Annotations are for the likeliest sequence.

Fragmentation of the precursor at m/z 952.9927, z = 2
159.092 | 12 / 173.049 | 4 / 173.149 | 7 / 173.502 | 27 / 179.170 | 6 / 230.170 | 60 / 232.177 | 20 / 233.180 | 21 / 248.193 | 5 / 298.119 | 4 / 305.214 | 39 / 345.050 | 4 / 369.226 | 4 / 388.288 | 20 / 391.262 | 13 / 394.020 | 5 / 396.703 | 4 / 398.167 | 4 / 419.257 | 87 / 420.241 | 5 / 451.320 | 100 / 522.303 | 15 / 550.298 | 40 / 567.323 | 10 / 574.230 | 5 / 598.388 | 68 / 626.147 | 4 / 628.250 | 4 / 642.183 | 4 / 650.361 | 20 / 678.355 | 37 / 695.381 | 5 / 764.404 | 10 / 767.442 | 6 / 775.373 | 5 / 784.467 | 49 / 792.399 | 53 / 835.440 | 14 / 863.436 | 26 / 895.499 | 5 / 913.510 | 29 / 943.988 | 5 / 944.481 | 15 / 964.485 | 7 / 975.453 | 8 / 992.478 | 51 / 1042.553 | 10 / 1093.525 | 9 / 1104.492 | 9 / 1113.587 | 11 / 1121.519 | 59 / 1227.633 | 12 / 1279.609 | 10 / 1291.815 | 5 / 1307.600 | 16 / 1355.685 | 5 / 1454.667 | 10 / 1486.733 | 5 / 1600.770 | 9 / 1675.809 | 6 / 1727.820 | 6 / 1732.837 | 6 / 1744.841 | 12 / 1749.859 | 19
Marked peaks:
- y1, 451.320
- y2, 598.388
- y3, 784.467
- y4, 913.510
- y5, 1042.553
- y6, 1113.587
- y7, 1227.633
- y8, 1355.685
- y9, 1486.733
- b1, 419.257
- b2, 550.298
- b3, 678.355
- b4, 792.399
- b5, 863.436
- b6, 992.478
- b7, 1121.519
- b8, 1307.600
- b9, 1454.667
- y3-NH3, 767.442
- y4-H2O, 895.499
- b4-NH3, 775.373
- b6-NH3, 975.453
- b7-NH3, 1104.492
- a1, 391.262
- a2, 522.303
- a3, 650.361
- a4, 764.404
- a5, 835.440
- a6, 964.485
- a7, 1093.525
- a8, 1279.609
- precursor-H2O++, 943.988
- precursor-NH3++, 944.481
- imm W, 159.092
- tag ion, 305.214
Proposed sequence: [+304.2071]-NMQNAEEWFK[+304.2071]
Estimated confidence: 99%
Mods: a TMTpro tag on the N-terminus and a TMTpro tag on K10
Formula: C73[13C]14H131N17[15N]4O24S
Precursor mass error: -2.1 ppm
Explained intensity: 75%
Backbone bonds with an ion: 9 of 9
From protein: Neurofilament light polypeptide (Nefl, P19527)
Organism: Rattus norvegicus
Neutral mass: 1903.971 Da
Order not fixed by the main ion series: none

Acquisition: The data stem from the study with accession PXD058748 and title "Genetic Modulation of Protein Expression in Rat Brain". This sample is of Rattus norvegicus origin. Proteins were subjected to digestion with trypsin. Spectra were acquired by HCD fragmentation; the instrument was Orbitrap Fusion.